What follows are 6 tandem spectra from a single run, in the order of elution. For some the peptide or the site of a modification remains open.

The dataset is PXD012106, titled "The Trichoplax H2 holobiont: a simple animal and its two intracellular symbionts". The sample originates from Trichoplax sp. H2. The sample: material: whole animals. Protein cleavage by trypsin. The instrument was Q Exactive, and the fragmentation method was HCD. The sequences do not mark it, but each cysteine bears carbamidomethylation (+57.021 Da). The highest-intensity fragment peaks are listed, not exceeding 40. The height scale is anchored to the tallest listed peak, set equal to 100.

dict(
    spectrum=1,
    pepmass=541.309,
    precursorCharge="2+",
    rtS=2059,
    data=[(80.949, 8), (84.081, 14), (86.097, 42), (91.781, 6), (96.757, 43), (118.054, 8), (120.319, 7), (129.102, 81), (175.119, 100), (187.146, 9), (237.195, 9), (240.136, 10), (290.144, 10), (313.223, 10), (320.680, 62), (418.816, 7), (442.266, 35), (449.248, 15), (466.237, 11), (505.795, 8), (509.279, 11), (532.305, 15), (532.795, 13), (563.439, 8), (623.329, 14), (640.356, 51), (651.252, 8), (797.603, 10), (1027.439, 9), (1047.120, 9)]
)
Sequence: ALKEPPRDR
Certainty: 90%
PTMs: none | Calculated mass: 1080.6040 Da
Labelled peaks: 175.119 is y1; 290.144 is y2; 640.356 is y5; 320.680 is y5^2; 449.248 is y7^2; 505.795 is y8^2; 313.223 is b3; 442.266 is b4; 623.329 is y5-17; 532.305 is p-18^2; 532.795 is p-17^2; 84.081 is imm(K-17); 86.097 is imm(L/I)

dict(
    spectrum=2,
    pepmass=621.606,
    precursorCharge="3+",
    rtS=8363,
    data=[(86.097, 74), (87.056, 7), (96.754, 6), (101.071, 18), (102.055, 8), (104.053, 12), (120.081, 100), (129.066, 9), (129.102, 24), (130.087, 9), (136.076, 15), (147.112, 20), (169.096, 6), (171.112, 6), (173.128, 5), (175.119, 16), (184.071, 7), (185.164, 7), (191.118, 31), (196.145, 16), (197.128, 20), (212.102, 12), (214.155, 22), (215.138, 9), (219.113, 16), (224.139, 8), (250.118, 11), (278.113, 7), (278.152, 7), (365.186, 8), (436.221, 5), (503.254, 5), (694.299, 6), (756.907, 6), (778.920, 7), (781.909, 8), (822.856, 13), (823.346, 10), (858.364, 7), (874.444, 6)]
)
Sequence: FAEQAERYDDMAASMK
Certainty: 90%
PTMs: none | Calculated mass: 1861.7975 Da
Labelled peaks: 147.112 is y1; 278.152 is y2; 365.186 is y3; 436.221 is y4; 694.299 is y12^2; 822.856 is y14^2; 858.364 is y15^2; 219.113 is b2; 129.102 is y1-18; 130.087 is y1-17; 191.118 is a2; 101.071 is imm(Q); 102.055 is imm(E); 104.053 is imm(M); 120.081 is imm(F); 136.076 is imm(Y)

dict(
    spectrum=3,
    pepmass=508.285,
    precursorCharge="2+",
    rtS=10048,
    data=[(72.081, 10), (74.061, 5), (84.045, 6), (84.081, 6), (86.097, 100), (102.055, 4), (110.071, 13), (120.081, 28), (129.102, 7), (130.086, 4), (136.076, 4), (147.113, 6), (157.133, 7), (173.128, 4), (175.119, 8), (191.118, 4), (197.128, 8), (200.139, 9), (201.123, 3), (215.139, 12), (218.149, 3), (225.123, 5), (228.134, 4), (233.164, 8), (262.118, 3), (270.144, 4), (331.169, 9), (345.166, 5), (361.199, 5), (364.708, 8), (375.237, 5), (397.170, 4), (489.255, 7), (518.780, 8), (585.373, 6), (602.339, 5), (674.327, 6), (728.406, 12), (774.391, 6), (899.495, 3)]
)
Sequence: no reliable match

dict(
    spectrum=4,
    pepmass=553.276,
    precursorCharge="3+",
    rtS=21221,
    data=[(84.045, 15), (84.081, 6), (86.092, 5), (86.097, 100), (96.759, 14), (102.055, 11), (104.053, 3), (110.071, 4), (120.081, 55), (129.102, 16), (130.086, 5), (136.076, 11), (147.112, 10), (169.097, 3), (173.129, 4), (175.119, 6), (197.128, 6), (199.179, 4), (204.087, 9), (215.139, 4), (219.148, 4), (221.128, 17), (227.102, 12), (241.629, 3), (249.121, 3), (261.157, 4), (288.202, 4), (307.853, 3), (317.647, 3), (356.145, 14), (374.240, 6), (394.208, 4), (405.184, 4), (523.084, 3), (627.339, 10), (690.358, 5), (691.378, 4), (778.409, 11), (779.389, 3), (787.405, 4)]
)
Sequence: TFYPEEISSMVLNK
Certainty: 90%
PTMs: none | Calculated mass: 1656.8069 Da
Labelled peaks: 147.112 is y1; 261.157 is y2; 374.240 is y3; 691.378 is y6; 778.409 is y7; 249.121 is b2; 129.102 is y1-18; 130.086 is y1-17; 221.128 is a2; 227.102 is internal-PE; 356.145 is internal-PEE; 84.045 is imm(E-18); 84.081 is imm(K-17); 86.097 is imm(L/I); 102.055 is imm(E); 104.053 is imm(M); 120.081 is imm(F); 136.076 is imm(Y)

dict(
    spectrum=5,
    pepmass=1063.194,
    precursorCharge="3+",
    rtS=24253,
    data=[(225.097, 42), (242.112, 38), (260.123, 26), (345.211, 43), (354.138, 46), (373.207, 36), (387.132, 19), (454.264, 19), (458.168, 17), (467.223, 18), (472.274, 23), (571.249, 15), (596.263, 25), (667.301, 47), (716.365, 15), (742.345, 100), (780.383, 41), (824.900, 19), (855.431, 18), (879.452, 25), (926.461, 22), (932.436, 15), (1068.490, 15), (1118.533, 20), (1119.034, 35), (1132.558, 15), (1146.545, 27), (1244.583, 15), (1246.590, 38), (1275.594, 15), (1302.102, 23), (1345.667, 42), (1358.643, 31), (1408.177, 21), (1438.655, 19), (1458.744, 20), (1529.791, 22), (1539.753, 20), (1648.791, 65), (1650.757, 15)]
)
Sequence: TTGIVLDSGDGVSHTVPIYEGYALPHAMMR
Certainty: 90%
PTMs: none | Calculated mass: 3186.5478 Da
Labelled peaks: 742.345 is y6; 855.431 is y7; 926.461 is y8; 1146.545 is y10; 1275.594 is y11; 1438.655 is y12; 1648.791 is y14; 824.900 is y14^2; 1244.583 is y23^2; 1302.102 is y24^2; 1358.643 is y25^2; 1408.177 is y26^2; 260.123 is b3; 373.207 is b4; 472.274 is b5; 1539.753 is b16; 242.112 is b3-18; 454.264 is b5-18; 345.211 is a4; 225.097 is internal-SH

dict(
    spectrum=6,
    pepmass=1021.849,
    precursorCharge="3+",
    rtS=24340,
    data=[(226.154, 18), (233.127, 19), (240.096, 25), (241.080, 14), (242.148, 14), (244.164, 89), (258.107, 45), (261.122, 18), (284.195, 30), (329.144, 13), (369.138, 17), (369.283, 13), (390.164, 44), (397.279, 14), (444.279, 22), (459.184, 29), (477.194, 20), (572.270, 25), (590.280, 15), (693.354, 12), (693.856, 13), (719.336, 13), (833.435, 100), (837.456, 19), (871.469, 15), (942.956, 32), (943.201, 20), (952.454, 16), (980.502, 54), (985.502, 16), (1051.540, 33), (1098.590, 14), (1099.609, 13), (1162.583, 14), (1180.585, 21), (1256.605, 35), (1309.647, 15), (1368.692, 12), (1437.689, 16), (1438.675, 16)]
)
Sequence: IGIICGSGLGGLADTLQEQEAFPYESIPK
Certainty: 90%
PTMs: only the fixed ones | Calculated mass: 3062.5271 Da
Labelled peaks: 244.164 is y2; 444.279 is y4; 833.435 is y7; 980.502 is y8; 1051.540 is y9; 1180.585 is y10; 1437.689 is y12; 284.195 is b3; 397.279 is b4; 871.469 is b9; 985.502 is b11; 1098.590 is b12; 226.154 is y2-18; 369.283 is a4; 233.127 is internal-PY-28; 240.096 is internal-QE-18; 242.148 is internal-LQ; 258.107 is internal-QE; 261.122 is internal-PY; 329.144 is internal-QEA; 390.164 is internal-PYE; 477.194 is internal-PYES; 590.280 is internal-PYESI